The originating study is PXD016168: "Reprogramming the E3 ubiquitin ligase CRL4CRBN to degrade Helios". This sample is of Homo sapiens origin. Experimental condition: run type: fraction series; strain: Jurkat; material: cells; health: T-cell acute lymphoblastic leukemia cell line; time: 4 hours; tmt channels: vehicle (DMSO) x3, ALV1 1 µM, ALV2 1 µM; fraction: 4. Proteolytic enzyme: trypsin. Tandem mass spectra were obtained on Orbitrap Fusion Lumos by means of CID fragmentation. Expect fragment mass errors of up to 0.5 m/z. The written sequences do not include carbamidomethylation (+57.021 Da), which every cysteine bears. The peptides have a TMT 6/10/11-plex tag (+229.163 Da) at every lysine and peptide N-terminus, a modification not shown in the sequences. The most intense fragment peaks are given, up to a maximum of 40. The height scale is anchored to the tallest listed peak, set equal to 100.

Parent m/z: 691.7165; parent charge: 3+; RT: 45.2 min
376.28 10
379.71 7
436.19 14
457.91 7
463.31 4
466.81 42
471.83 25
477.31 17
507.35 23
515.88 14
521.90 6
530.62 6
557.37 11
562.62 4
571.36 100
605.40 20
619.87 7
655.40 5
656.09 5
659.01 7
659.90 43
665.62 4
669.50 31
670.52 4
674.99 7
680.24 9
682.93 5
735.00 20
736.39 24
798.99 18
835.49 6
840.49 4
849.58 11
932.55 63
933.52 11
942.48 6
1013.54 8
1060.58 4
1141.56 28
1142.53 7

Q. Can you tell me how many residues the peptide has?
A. Peptide length = 14 residues.

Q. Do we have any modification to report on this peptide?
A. The answer is no.

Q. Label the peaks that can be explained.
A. 376.28 -> y1+ +K, 477.31 -> y2+ +T, 605.40 -> y3+ +Q, 736.39 -> y4+ +M, 835.49 -> y5+ +V, 932.55 -> y6+ +P, 466.81 -> y6++, 1060.58 -> y7+ +Q, 379.71 -> b4++, 436.19 -> b5++ +L, 942.48 -> b6+ +A, 471.83 -> b6++, 1013.54 -> b7+ +A, 507.35 -> b7++, 1141.56 -> b8+ +Q, 571.36 -> b8++, 619.87 -> b9++ +P, 669.50 -> b10++ +V, 735.00 -> b11++ +M, 798.99 -> b12++ +Q, 849.58 -> b13++ +T, 521.90 -> y7-H2O++, 557.37 -> y8-H2O++, 933.52 -> y6+ isotope, 1142.53 -> b8+ isotope

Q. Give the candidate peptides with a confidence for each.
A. YHNNLAAQPVMQTK - 99%

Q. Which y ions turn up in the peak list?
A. y1, y2, y3, y4, y5, y6 and y7.

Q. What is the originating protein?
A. Kelch-like protein 36 (KLHL36, Q8N4N3), residues 273 to 286.

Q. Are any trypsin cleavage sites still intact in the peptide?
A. It has none.

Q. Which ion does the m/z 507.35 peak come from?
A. mz=507.35; ion=b7++; description=the first 7 residues (YHNNLAA), charge 2+